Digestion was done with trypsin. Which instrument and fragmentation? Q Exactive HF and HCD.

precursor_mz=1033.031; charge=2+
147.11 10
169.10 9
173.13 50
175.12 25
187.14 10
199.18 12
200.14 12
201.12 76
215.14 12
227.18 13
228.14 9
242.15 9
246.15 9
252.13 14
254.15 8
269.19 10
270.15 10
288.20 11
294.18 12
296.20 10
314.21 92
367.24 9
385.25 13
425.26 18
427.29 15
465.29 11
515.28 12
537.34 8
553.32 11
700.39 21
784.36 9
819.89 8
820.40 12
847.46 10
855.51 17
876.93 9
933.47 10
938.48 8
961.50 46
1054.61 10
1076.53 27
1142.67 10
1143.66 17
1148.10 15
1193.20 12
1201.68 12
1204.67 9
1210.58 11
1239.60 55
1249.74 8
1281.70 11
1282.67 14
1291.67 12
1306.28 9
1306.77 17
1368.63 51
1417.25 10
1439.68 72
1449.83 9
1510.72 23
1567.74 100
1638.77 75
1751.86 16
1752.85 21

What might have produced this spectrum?
SLLLAGAAEYDNFFQHLR 0.99

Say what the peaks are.
a(2)	173.13
y(1)	175.12
int(LL-CO)	199.18
b(2)	201.12
int(LL)	227.18
int(LAG)	242.15
y(2)	288.20
b(3)-H2O	296.20
b(3)	314.21
y(3)	425.26
b(4)	427.29
b(6)-H2O	537.34
y(4)	553.32
y(5)	700.39
y(13)++	784.36
y(14)++	819.89
y(14)++ isotope	820.40
y(6)	847.46
y(7)	961.50
y(8)	1076.53
y(9)	1239.60
y(10)	1368.63
y(11)	1439.68
y(12)	1510.72
y(13)	1567.74
y(14)	1638.77
y(15)	1751.86
y(15) isotope	1752.85

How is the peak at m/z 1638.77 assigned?
The ion at m/z 1638.77 is y(14), corresponding to the last 14 residues (AGAAEYDNFFQHLR), charge 1+.

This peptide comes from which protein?
CLIP-associating protein 1 (CLASP1, Q7Z460), residues 350 to 367.

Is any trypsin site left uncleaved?
No site was missed.

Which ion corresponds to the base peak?
m/z 1567.74: y(13), the last 13 residues (GAAEYDNFFQHLR), charge 1+.